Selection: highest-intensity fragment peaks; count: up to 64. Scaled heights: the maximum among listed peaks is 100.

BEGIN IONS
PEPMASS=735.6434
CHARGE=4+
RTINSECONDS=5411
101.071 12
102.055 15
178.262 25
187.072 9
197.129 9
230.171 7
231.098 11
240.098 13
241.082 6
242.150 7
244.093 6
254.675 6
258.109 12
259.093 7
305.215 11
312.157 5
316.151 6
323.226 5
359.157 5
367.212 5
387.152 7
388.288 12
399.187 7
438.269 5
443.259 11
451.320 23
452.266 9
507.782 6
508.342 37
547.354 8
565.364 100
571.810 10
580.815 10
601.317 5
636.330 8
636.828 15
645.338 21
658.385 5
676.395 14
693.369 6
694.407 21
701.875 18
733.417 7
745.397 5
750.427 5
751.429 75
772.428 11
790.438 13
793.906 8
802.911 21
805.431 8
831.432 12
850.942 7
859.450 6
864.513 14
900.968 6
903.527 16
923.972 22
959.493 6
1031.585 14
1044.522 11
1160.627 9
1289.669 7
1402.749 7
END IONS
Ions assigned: y1 +K(+304.21) (451.32) | y2 +G (508.34) | y2^2+ (254.68) | y3 +G (565.36) | y4 +E (694.41) | y5 +G (751.43) | y6 +L (864.51) | b2 +EN (244.09) | b3 +K(+304.21) (676.40) | b4 +N (790.44) | b5 +L (903.53) | b5^2+ (452.27) | b6 +Q (1031.59) | b7 +E (1160.63) | b7^2+ (580.82) | b8 +E (1289.67) | b8^2+ (645.34) | b9 +I (1402.75) | b9^2+ (701.88) | b10^2+ +S (745.40) | b11^2+ +D (802.91) | b12^2+ +L (859.45) | y3-H2O (547.35) | y5-H2O (733.42) | y5-H2O^2+ (367.21) | b3-H2O (658.39) | b4-H2O (772.43) | b5-H2O^2+ (443.26) | b6-NH3^2+ (507.78) | b7-H2O^2+ (571.81) | b8-H2O^2+ (636.33) | b8-NH3^2+ (636.83) | b9-NH3^2+ (693.37) | b11-H2O^2+ (793.91) | b12-NH3^2+ (850.94) | b13-H2O^2+ (900.97) | a1 (102.06) | internal GE (187.07) | internal TE (231.10) | internal QE-H2O (240.10) | internal EE-H2O (241.08) | internal LQ (242.15) | internal QE (258.11) | internal EE (259.09) | internal ISD (316.15) | internal TEQ (359.16) | internal QEE (387.15) | imm. Q (101.07) | cleaved tag (305.22)
Interpretation: ENK(+304.21)NLQEEISDLTEQLGEGGK(+304.21), probability 99%
Calculated mass: 2938.5381 Da; Precursor mass error: +2.2 ppm; Explained intensity: 83%; Backbone bonds with an ion: 17 of 20; Species: Mus musculus; Neutral mass: 2938.544 Da

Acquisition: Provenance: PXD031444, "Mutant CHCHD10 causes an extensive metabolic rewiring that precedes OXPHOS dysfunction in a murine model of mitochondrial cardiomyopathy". Material from Mus musculus was analysed. Sample conditions: material: heart. The enzyme used for digestion was trypsin. Peptides were fragmented with HCD and the spectra were recorded on Orbitrap Fusion Lumos.